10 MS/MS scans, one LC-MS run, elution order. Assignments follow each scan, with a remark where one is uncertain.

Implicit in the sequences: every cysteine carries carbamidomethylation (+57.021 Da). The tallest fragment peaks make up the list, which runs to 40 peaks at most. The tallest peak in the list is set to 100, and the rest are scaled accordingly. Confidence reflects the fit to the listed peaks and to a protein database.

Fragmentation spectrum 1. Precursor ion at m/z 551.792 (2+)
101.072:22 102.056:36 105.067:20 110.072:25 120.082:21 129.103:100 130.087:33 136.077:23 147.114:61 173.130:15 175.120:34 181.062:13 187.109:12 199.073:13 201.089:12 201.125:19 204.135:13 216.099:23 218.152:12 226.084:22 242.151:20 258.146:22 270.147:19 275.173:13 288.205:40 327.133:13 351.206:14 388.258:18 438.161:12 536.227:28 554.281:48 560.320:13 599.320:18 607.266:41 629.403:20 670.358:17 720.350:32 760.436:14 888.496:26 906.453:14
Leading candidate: ENTELQLQK (0.85)
Order taken from the database: E1-E4, L5-Q6
Explained peaks:
ion	m/z
immonium Q	101.072
a1	102.056
y1-18	129.103
y1-17	130.087
y1	147.114
a2	216.099
b2-18	226.084
y2-17	258.146
y2	275.173
b3-18	327.133
y3	388.258
y5	629.403

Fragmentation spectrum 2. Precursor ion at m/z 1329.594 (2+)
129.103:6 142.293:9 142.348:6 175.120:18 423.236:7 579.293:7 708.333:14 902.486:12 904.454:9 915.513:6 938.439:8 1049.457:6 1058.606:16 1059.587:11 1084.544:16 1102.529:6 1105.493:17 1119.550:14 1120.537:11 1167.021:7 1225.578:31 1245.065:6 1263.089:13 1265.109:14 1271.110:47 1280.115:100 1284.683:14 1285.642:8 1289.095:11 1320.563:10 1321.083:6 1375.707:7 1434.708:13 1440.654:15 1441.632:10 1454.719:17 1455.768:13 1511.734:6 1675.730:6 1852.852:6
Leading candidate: none found

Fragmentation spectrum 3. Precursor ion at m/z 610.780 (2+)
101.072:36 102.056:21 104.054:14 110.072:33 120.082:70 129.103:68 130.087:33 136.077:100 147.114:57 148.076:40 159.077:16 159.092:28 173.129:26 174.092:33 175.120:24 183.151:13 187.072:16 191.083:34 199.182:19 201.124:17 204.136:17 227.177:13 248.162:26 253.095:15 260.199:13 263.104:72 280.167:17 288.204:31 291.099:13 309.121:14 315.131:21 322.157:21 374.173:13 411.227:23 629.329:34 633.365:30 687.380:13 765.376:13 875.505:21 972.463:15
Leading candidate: EDLEAMDIER (0.25)
Explained peaks:
ion	m/z
a1	102.056
immonium M	104.054
y1	175.120

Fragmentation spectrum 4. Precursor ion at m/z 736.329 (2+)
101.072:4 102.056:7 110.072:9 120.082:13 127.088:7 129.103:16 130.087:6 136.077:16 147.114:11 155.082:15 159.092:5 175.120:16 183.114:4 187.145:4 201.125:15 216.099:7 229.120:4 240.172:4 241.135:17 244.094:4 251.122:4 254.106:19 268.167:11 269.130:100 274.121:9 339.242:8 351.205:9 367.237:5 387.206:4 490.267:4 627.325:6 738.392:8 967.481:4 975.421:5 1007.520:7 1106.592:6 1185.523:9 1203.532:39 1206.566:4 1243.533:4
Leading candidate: no reliable match

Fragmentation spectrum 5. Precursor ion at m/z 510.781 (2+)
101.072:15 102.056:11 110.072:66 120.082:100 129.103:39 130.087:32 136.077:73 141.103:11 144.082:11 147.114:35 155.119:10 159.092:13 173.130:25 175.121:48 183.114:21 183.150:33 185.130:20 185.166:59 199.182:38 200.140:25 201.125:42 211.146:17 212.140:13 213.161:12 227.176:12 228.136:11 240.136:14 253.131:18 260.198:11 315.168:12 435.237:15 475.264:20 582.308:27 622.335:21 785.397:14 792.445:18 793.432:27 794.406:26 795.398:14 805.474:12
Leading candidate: EVPIFPYR (0.30)
Explained peaks:
ion	m/z
a1	102.056
immonium F	120.082
immonium Y	136.077
y1	175.121
a2	201.125
y3	435.237
y4	582.308
y6	792.445

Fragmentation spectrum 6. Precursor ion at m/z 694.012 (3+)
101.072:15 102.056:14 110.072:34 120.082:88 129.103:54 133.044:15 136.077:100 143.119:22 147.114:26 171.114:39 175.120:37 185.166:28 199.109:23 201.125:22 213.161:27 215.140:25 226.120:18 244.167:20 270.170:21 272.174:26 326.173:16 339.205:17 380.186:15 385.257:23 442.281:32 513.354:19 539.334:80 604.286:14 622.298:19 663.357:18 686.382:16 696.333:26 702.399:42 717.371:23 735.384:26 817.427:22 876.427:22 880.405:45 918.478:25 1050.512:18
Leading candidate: no reliable match

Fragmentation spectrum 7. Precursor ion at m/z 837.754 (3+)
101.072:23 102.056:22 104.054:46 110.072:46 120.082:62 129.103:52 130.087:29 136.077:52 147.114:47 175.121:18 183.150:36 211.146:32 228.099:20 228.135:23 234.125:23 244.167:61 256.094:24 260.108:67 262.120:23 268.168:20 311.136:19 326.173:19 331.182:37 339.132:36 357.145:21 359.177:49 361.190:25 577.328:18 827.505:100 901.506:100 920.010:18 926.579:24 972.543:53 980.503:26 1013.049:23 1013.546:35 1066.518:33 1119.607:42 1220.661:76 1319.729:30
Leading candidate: unknown

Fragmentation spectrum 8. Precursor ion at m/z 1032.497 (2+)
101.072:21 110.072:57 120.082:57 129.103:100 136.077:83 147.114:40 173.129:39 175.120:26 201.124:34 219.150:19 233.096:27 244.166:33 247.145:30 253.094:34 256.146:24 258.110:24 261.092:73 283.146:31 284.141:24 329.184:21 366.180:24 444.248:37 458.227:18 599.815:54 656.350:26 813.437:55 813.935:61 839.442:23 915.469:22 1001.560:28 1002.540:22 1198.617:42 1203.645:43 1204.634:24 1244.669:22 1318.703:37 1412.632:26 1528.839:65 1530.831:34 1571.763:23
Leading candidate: VFYLEGPEGYFEQQTTR (0.50)
Explained peaks:
ion	m/z
immonium Q	101.072
immonium F	120.082
immonium Y	136.077
y1	175.120
a2	219.150
b2	247.145
y12	1412.632

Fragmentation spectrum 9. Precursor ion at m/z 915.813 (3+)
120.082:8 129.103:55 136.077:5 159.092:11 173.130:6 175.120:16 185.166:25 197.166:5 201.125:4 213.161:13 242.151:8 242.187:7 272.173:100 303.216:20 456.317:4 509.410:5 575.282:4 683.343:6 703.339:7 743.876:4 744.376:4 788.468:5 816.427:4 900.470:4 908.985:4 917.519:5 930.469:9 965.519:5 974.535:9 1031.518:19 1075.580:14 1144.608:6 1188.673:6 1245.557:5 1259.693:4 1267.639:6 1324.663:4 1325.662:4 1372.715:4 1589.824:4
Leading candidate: unknown

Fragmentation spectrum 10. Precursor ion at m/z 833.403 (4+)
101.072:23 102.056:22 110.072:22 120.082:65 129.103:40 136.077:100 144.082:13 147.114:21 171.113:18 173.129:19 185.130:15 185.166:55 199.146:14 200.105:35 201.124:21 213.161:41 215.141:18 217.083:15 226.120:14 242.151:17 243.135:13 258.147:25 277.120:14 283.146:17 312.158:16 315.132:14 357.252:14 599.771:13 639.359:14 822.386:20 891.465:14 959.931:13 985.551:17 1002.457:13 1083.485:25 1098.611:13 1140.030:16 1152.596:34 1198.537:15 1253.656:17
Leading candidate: no confident match

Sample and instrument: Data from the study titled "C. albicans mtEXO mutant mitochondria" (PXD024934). Sample from Candida albicans. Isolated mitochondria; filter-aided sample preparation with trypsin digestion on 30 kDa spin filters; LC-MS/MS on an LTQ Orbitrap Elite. Conditions of this sample: material: isolated mitochondria; extract: FASP trypsin digest. Digestion of the proteins employed trypsin. MS2 spectra: HCD, acquired on LTQ Orbitrap Elite.